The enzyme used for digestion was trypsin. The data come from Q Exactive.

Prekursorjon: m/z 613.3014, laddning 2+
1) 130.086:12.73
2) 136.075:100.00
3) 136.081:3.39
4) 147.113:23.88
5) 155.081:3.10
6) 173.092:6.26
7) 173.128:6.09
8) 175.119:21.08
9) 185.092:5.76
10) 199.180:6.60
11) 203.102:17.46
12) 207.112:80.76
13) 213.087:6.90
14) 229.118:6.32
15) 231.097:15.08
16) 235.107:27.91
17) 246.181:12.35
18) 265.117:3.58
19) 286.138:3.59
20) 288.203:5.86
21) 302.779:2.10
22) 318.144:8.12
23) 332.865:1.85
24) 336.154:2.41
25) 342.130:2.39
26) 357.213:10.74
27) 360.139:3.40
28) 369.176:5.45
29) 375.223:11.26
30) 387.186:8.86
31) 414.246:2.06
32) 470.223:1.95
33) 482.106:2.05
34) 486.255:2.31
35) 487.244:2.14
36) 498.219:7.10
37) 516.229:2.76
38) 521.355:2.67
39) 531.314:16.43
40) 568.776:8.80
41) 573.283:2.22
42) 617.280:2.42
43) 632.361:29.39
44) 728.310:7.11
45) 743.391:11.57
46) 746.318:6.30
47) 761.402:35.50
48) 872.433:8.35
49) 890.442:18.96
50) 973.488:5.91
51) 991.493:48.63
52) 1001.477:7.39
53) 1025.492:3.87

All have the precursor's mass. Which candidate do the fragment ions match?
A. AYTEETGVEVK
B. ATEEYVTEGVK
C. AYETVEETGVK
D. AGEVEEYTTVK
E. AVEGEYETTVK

A; AYTEETGVEVK.

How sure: very strong
Annotated peaks: y1-NH3 = 130.086; Imm-Y = 136.075; y1 = 147.113; TE-CO internal = 203.102; a2 = 207.112; TE-H2O internal = 213.087; VE internal = 229.118; TE internal = 231.097; b2 = 235.107; y2 = 246.181; YT internal = 265.117; GVE internal = 286.138; b3-H2O = 318.144; b3 = 336.154; TEE-H2O internal = 342.130; y3-H2O = 357.213; TEE internal = 360.139; y3 = 375.223; ETGV internal = 387.186; y9-H2O++ = 487.244; y5 = 531.314; y10-H2O++ = 568.776; y6 = 632.361; y7-H2O = 743.391; y7 = 761.402; y8-H2O = 872.433; y8 = 890.442; y9-H2O = 973.488; y9 = 991.493